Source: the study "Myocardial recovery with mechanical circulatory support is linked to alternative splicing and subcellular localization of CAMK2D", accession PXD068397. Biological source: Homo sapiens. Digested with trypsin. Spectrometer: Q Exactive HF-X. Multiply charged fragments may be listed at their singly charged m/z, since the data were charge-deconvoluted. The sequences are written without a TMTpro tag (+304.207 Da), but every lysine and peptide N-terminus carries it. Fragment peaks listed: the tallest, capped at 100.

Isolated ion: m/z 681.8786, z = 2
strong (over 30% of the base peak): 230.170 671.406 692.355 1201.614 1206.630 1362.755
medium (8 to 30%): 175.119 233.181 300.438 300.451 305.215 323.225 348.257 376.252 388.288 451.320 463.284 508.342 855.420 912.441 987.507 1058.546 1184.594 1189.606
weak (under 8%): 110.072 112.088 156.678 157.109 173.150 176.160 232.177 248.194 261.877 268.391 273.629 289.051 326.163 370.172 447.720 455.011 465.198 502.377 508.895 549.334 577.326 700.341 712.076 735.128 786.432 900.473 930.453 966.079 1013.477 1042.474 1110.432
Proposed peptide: ASNDYGK
P(correct): 99%
Mods: only the fixed ones
Calculated mass: 1361.7436 Da
Error: -0.7 ppm
Matched intensity: 45%
Backbone bonds with an ion: 6 of 6
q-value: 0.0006
From protein: Titin (TTN, Q8WZ42)
Protein positions: 3577-3583
Taxon: Homo sapiens
Observed mass: 1361.743 Da
Cleavage: one end was not made by the enzyme
Residues the ladder does not order: none
Marked peaks: y1 = 451.32; y2 = 508.34; y3 = 671.41; y4 = 786.43; y5 = 900.47; y6 = 987.51; b1 = 376.25; b2 = 463.28; b3 = 577.33; b4 = 692.36; b5 = 855.42; b6 = 912.44; a1 = 348.26; a3 = 549.33; precursor = 1362.76; whole tag = 305.22